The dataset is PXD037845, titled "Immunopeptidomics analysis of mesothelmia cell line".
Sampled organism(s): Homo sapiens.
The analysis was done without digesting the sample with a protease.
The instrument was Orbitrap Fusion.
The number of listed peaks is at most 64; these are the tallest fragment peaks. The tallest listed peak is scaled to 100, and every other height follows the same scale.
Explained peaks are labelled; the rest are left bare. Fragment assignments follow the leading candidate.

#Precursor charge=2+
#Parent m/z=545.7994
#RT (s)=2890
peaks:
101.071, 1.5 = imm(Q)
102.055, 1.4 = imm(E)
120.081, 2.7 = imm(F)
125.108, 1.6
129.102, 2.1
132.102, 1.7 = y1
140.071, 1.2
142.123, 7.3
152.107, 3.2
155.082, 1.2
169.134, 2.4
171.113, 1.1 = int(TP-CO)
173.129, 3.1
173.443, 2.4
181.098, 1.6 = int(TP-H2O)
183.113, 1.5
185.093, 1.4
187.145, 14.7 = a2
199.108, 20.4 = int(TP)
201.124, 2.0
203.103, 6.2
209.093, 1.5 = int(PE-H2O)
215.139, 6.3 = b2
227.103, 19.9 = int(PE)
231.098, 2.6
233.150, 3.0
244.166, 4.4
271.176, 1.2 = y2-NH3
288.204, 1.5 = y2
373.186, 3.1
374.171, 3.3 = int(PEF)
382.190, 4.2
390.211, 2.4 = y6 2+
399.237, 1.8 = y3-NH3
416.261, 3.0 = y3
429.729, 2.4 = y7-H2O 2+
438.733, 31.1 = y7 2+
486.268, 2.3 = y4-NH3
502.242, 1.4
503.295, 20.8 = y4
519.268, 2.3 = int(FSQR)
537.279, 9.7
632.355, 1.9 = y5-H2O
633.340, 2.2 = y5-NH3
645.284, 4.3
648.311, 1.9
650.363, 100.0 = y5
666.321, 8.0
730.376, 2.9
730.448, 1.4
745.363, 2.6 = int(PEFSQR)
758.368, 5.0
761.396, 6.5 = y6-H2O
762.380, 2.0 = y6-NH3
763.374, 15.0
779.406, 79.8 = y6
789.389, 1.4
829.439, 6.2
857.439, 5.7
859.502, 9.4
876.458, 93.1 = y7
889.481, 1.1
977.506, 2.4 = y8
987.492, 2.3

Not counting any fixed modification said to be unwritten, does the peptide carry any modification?
No modifications to list.

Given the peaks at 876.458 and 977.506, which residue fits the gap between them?
With a residue mass of 101.048, threonine (T) matches the gap of 101.048.

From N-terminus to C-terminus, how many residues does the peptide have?
Residues: 9.

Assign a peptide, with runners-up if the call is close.
LTPEFSQRL
Assignment confidence: confident
Could also be: none in contention

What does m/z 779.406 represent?
The peak at m/z 779.406 is y6: the last 6 residues (EFSQRL), charge 1+.

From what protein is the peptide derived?
Glutathione S-transferase LANCL1 (LANCL1, O43813), residues 28 to 36.

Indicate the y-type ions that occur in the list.
y1, y2, y3, y4, y5, y6, y7 and y8.